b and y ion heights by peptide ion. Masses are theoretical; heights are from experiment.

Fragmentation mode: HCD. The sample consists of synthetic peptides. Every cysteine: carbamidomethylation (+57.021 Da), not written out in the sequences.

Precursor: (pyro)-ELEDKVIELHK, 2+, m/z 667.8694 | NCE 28
147.11=0.44 (y1)
225.12=0.13 (b2)
284.17=0.78 (y2)
354.17=0.10 (b3)
397.26=0.52 (y3)
433.78=0.53 (y7(2+))
469.19=0.08 (b4)
491.29=0.51 (y8(2+))
526.30=0.62 (y4)
555.81=0.16 (y9(2+))
594.82=0.55 (b10(2+))
597.29=0.17 (b5)
639.38=1.00 (y5)
696.36=0.74 (b6)
738.45=0.94 (y6)
809.44=0.42 (b7)
866.55=0.17 (y7)
938.48=0.39 (b8)
981.57=0.12 (y8)
1051.57=0.49 (b9)
1188.63=0.38 (b10)

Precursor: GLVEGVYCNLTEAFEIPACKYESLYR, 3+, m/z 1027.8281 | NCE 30
171.11=0.33 (b2)
175.12=0.13 (y1)
270.18=0.33 (b3)
338.18=0.03 (y2)
399.22=0.09 (b4)
451.27=0.02 (y3)
456.25=0.18 (b5)
538.30=0.13 (y4)
555.31=0.11 (b6)
559.77=0.01 (y8(2+))
643.81=0.27 (y10(2+))
667.34=0.08 (y5)
700.36=0.09 (y11(2+))
718.38=0.01 (b7)
764.88=0.01 (y12(2+))
830.40=0.13 (y6)
838.41=0.04 (y13(2+))
873.93=0.04 (y14(2+))
878.41=0.01 (b8)
938.45=0.06 (y15(2+))
958.50=0.07 (y7)
988.97=0.09 (y16(2+))
1045.52=0.05 (y17(2+))
1102.54=0.08 (y18(2+))
1118.53=0.06 (y8)
1182.55=0.10 (y19(2+))
1189.57=0.05 (y9)
1264.09=0.14 (y20(2+))
1286.62=1.00 (y10)
1342.13=0.05 (y22(2+))
1399.70=0.17 (y11)
1406.66=0.04 (b13)
1528.75=0.10 (y12)
1675.81=0.07 (y13)
1746.85=0.04 (y14)

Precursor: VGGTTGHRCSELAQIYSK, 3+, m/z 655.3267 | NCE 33
147.11=0.16 (y1)
157.10=0.20 (b2)
214.12=0.10 (b3)
234.14=0.39 (y2)
383.70=0.02 (b8(2+))
397.21=0.40 (y3)
507.23=0.01 (b10(2+))
510.29=0.13 (y4)
571.75=0.17 (b11(2+))
610.29=0.09 (b7)
628.30=0.11 (b12(2+))
638.35=0.08 (y5)
663.81=0.18 (b13(2+))
677.84=0.10 (y11(2+))
709.39=0.15 (y6)
727.84=0.47 (b14(2+))
746.37=0.12 (y12(2+))
766.40=0.02 (b8)
774.88=0.27 (y13(2+))
784.39=0.09 (b15(2+))
822.47=0.11 (y7)
825.41=0.36 (y14(2+))
875.93=0.08 (y15(2+))
904.44=0.24 (y16(2+))
909.43=0.02 (b17(2+))
932.95=1.00 (y17(2+))
1198.58=0.01 (y10)

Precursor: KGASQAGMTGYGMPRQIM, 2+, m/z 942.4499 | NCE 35
150.06=0.09 (y1)
186.12=0.13 (b2)
257.16=0.21 (b3)
344.19=0.23 (b4)
472.25=0.29 (b5)
543.29=0.26 (b6)
644.35=0.83 (y5)
731.35=0.22 (b8)
747.35=0.17 (b15(2+))
775.40=0.17 (y6)
811.38=0.09 (b16(2+))
832.40=0.74 (b9)
995.48=0.24 (y8)
1052.48=0.80 (b11)
1109.50=0.10 (b12)
1153.55=0.83 (y10)
1240.54=0.17 (b13)
1284.59=0.29 (y11)
1341.61=1.00 (y12)
1412.65=0.61 (y13)

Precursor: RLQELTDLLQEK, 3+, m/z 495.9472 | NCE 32
147.11=0.18 (y1)
398.25=0.20 (b3)
404.21=0.12 (y3)
517.30=0.27 (y4)
527.29=1.00 (b4)
630.38=0.18 (y5)
640.38=0.22 (b5)
741.43=0.08 (b6)
745.41=0.25 (y6)
846.46=0.30 (y7)
856.45=0.31 (b7)

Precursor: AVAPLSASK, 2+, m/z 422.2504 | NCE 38
147.11=0.32 (y1)
171.11=1.00 (b2)
234.14=0.41 (y2)
242.15=0.06 (b3)
301.68=0.39 (y6(2+))
305.18=0.26 (y3)
339.20=0.02 (b4)
392.21=0.76 (y4)
505.30=0.39 (y5)
602.35=0.43 (y6)
673.39=0.21 (y7)
697.39=0.03 (b8)

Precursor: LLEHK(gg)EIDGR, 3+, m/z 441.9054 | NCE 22
175.12=0.01 (y1)
227.18=0.19 (b2)
232.14=0.15 (y2)
347.17=0.15 (y3)
368.21=0.03 (b5(2+))
416.22=0.06 (y6(2+))
432.73=0.14 (b6(2+))
460.25=0.12 (y4)
484.75=0.12 (y7(2+))
489.27=0.07 (b7(2+))
493.28=0.03 (b4)
546.79=0.03 (b8(2+))
549.27=0.86 (y8(2+))
589.29=0.07 (y5)
605.81=1.00 (y9(2+))
831.43=0.04 (y6)
864.46=0.03 (b6)

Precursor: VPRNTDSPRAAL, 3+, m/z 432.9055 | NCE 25
132.10=0.04 (y1)
264.17=0.03 (y5(2+))
307.68=0.02 (y6(2+))
342.18=0.09 (b6(2+))
385.69=0.03 (b7(2+))
527.33=0.18 (y5)
547.79=0.02 (b10(2+))
550.79=0.05 (y10(2+))
583.31=0.17 (b11(2+))
599.32=1.00 (y11(2+))
614.36=0.15 (y6)
683.35=0.04 (b6)
729.39=0.03 (y7)
770.38=0.01 (b7)

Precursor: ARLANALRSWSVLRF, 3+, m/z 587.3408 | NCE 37
166.09=0.47 (y1)
228.15=0.21 (b2)
299.18=0.11 (b6(2+))
322.19=0.11 (y2)
433.77=0.26 (b8(2+))
435.27=0.11 (y3)
526.31=0.32 (b5)
534.34=0.16 (y4)
582.34=0.16 (y9(2+))
597.35=0.63 (b6)
613.84=0.58 (b11(2+))
617.86=0.11 (y10(2+))
621.37=0.47 (y5)
663.38=0.63 (b12(2+))
674.88=0.26 (y11(2+))
710.40=0.63 (y12(2+))
719.92=0.37 (b13(2+))
766.94=1.00 (y13(2+))
807.45=0.26 (y6)
894.48=0.42 (y7)

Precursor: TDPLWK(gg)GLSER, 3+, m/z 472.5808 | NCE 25
175.12=0.02 (y1)
217.08=0.22 (b2)
304.16=0.01 (y2)
314.13=0.02 (b3)
391.19=0.11 (y3)
402.22=0.10 (y6(2+))
427.22=0.03 (b4)
428.22=0.02 (b6(2+))
495.26=0.11 (y7(2+))
504.28=0.04 (y4)
551.80=0.04 (y8(2+))
561.30=0.23 (y5)
600.33=1.00 (y9(2+))
613.30=0.03 (b5)
657.84=0.03 (y10(2+))
803.44=0.04 (y6)
989.52=0.06 (y7)
1102.60=0.01 (y8)

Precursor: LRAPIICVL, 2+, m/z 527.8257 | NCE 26
132.10=0.30 (y1)
231.17=0.37 (y2)
341.23=0.07 (b3)
391.20=0.18 (y3)
412.74=0.42 (b7(2+))
462.28=0.25 (b8(2+))
471.28=0.47 (y8(2+))
551.37=0.23 (b5)
664.45=0.72 (b6)
824.48=1.00 (b7)
923.55=0.43 (b8)
941.56=0.08 (y8)

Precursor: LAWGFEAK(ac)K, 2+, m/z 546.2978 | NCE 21
147.11=0.06 (y1)
185.13=0.23 (b2)
317.22=0.03 (y2)
371.21=0.10 (b3)
388.26=0.04 (y3)
428.23=0.08 (b4)
454.24=1.00 (y7(2+))
489.76=0.06 (y8(2+))
517.30=0.08 (y4)
575.30=0.03 (b5)
664.37=0.12 (y5)
721.39=0.42 (y6)
907.47=0.41 (y7)
945.48=0.04 (b8)
978.50=0.10 (y8)